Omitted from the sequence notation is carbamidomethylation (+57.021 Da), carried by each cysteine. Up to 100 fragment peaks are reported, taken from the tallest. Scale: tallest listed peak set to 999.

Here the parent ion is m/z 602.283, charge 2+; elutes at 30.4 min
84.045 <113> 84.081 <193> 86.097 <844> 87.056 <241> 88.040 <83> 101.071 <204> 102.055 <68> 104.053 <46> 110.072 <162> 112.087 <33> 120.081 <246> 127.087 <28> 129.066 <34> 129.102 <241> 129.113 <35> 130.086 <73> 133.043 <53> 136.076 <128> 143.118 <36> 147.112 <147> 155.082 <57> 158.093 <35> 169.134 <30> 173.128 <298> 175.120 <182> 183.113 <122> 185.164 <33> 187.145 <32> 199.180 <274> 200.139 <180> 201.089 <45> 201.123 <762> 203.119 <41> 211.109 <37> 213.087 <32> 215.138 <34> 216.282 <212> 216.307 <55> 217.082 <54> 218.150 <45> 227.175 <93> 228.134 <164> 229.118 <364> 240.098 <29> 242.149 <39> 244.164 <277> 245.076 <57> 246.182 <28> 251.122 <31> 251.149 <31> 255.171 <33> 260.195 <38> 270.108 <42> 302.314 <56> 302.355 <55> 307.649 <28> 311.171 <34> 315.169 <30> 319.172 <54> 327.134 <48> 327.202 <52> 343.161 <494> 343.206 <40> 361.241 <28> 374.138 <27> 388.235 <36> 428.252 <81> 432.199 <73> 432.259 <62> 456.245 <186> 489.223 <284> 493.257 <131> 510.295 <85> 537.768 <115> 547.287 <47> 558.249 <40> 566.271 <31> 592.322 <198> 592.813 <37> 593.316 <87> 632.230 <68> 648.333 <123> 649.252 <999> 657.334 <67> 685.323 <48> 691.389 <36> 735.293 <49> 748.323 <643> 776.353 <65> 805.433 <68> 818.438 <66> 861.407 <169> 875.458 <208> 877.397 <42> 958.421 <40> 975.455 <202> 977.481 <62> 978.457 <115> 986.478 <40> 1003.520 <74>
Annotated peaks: y1 = 175.12 | y3 = 432.20 | y4 = 489.22 | y5 = 649.25 | y6 = 748.32 | y7 = 861.41 | y8 = 975.46 | b2 = 229.12 | b3 = 343.16 | b4 = 456.25 | y1-NH3 = 158.09 | y5-NH3 = 632.23 | y8-NH3 = 958.42 | b2-H2O = 211.11 | a1 = 88.04 | a2 = 201.12 | a3 = 315.17 | a4 = 428.25 | int(GP-CO) = 127.09 | int(GP) = 155.08 | int(LN-CO) = 200.14 | int(LN) = 228.13 | int(NLV) = 327.20 | imm(L/I) = 86.10 | imm(N) = 87.06 | imm(R-NH3) = 112.09 | imm(R) = 129.11 | imm(C(cam)) = 133.04
Match: DLNLVCGPCR
Confidence in the match: high, 99%
PTMs: only the fixed ones; Molecular formula: C48H82N16O16S2; Matched intensity: 52%; Cleavages seen: 7 of 9; Precursor neutral mass: 1202.551 Da; Residues whose order the peaks leave open: D1-L2, P8-C9

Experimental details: Species: Giardia duodenalis assemblage B. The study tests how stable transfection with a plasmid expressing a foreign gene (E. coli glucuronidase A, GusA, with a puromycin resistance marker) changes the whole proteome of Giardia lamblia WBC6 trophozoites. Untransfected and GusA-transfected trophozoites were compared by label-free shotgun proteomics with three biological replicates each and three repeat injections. Proteins were proteolysed with trypsin. The instrument was Q Exactive HF, and the fragmentation method was HCD.